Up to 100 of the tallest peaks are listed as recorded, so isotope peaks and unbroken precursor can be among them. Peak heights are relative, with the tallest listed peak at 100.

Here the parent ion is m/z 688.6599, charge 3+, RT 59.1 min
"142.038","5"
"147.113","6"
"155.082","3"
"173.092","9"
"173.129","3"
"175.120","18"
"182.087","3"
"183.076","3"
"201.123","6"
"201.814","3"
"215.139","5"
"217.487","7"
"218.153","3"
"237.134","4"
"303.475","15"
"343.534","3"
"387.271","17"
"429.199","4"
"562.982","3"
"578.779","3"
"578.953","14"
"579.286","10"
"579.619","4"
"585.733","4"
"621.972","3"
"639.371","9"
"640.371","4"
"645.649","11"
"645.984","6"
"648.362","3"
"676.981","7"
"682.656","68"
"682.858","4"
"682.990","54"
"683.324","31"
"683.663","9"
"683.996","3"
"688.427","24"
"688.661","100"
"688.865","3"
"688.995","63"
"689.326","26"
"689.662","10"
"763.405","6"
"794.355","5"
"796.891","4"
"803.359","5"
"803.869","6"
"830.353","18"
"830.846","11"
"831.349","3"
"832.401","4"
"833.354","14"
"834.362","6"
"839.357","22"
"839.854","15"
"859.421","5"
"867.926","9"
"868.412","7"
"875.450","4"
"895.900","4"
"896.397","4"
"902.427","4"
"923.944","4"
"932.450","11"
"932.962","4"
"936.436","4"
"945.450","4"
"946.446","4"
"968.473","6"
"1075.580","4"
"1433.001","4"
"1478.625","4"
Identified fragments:
- 175.12: y1 +R
- 387.27: y3 +LV
- 578.78: y9++
- 796.89: y12++ +LWH
- 832.40: y13++ +A
- 867.93: y14++ +A
- 578.95: y14+++
- 932.45: y15++ +E
- 621.97: y15+++
- 645.65: y16+++ +A
- 839.36: b14++
- 895.90: b15++ +L
- 859.42: y14-NH3++
- 923.94: y15-NH3++
- 183.08: b2-H2O
- 830.35: b14-H2O++
- 936.44: b16-H2O++
- 173.09: a2
- 682.66: prec-H2O+++
- 688.66: prec+++
- 579.29: y14+++ isotope
- 579.62: y14+++ 2nd isotope
- 645.98: y16+++ isotope
- 682.99: prec-H2O+++ isotope
- 683.32: prec-H2O+++ 2nd isotope
- 683.66: prec-H2O+++ 3rd isotope
- 689.00: prec+++ isotope
- 689.33: prec+++ 2nd isotope
- 689.66: prec+++ 3rd isotope
- 839.85: b14++ isotope
- 896.40: b15++ isotope
Top candidate: EAEAALWHQNLFNDLVR and a calcium ion in place of two protons (+37.947 Da), position not fixed by the fragments
Confidence: highly likely, 90%
Protein's organism: Drosophila melanogaster

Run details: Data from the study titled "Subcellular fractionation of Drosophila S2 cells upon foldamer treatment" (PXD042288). Organism(s): Drosophila melanogaster. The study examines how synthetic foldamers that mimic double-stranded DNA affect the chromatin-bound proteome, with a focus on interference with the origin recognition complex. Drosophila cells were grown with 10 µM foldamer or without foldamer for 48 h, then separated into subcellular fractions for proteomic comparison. Cells were separated with a subcellular protein fractionation kit with an adapted MNase step, then digested by iST with SP3. Peptides were run on nanoLC C18 with a 50-min gradient and DDA on a Q Exactive HF or Orbitrap Exploris 480. Experimental condition: material: cultured cells; medium: Schneider's Drosophila medium; time: 48 h. Enzymatic digestion was performed using trypsin. Setup: Q Exactive HF, HCD.